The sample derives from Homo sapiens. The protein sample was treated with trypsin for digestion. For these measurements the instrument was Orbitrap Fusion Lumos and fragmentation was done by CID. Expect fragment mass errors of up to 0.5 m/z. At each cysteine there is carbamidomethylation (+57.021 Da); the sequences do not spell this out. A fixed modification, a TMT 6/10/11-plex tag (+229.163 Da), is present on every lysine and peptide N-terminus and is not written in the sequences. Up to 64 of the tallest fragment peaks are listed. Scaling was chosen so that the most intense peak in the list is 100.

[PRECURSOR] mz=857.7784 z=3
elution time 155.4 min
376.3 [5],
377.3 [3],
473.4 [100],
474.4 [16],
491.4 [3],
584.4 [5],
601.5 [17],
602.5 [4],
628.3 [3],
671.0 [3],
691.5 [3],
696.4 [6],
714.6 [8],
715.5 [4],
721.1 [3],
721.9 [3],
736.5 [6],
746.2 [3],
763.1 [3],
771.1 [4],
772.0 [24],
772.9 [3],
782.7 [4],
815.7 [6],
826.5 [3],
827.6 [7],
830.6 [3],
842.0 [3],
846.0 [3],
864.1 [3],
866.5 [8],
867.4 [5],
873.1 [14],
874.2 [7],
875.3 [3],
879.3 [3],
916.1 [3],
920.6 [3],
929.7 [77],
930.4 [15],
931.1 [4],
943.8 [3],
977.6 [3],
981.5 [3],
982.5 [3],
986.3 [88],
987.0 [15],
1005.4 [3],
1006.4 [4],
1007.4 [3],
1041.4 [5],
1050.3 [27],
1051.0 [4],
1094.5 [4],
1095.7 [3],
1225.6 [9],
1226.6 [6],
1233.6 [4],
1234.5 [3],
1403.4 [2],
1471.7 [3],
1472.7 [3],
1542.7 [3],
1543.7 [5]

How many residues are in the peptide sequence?
19 residues.

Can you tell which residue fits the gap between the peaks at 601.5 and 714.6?
The observed gap, 113.1, agrees with the residue mass of leucine or isoleucine (L/I), 113.1.

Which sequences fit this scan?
{"M[+15.9949]FTAGIDLMDMASDILQPK": 0.99}

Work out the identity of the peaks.
y1 +K 376.3
y2 +P 473.4
y3 +Q 601.5
y4 +L 714.6
y5 +I 827.6
b4 696.4
b6 +GI 866.5
b7 +D 981.5
b9 +LM 1225.6
b10^2+ +D 671.0
b11 +M 1471.7
b12 +A 1542.7
b12^2+ 772.0
b14^2+ +SD 873.1
b15^2+ +I 929.7
b16^2+ +L 986.3
b17^2+ +Q 1050.3
y3-NH3 584.4
y2 isotope 474.4
y3 isotope 602.5
y4 isotope 715.5
b6 isotope 867.4
b9 isotope 1226.6

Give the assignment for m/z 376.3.
That peak, m/z 376.3, is y1: the last residue (K), charge 1+.

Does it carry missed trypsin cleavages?
Missed cleavages: none.